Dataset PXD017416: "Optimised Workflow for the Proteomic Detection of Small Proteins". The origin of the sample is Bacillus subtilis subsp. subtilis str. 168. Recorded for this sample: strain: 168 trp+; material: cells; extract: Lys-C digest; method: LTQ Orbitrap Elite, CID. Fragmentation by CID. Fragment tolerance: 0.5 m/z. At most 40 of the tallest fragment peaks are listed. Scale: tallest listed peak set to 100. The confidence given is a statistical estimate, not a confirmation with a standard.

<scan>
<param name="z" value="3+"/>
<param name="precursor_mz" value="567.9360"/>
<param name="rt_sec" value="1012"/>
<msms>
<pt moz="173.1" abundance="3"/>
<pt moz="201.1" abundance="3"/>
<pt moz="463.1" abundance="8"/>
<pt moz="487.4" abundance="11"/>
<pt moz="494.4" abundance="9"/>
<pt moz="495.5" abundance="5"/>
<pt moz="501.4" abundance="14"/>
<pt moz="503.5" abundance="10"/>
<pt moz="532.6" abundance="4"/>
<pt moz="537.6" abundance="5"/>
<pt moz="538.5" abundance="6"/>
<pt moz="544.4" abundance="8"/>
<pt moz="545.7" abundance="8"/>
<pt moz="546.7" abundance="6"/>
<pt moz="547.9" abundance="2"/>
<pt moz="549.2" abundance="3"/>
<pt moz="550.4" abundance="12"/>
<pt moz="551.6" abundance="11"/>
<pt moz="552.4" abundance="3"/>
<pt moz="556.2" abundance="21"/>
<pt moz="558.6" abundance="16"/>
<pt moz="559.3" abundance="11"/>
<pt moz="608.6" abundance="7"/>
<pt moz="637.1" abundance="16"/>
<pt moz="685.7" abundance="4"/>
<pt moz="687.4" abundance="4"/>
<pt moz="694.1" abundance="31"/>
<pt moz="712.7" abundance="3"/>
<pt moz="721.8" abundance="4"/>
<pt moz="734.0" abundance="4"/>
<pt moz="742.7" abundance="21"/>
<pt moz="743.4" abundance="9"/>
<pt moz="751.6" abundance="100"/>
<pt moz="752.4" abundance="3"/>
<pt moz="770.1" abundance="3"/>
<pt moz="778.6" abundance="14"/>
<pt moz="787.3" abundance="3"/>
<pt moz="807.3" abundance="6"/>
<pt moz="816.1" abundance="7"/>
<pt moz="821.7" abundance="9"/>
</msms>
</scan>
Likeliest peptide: AEDNGIEHRGQFSNK (prob. 99%)
Formula: C70H108N24O26 | Theoretical neutral mass: 1700.7867 Da | Intensity explained: 52% | Bonds covered: 7 of 14 | Source protein: 5-deoxy-glucuronate isomerase (iolB, P42413) | Residues: 127-141 | Residues the ladder does not order: I6-E7, H8-N14
Assignments: y13(2+) (751.6), y12(2+) (694.1), y11(2+) (637.1), y13(3+) (501.4), b14(2+) (778.6), y8(2+) (487.4), y14(3+) (544.4), y12(3+) (463.1), y14(2+) (816.1), y10(2+) (608.6), a2 (173.1), b2 (201.1)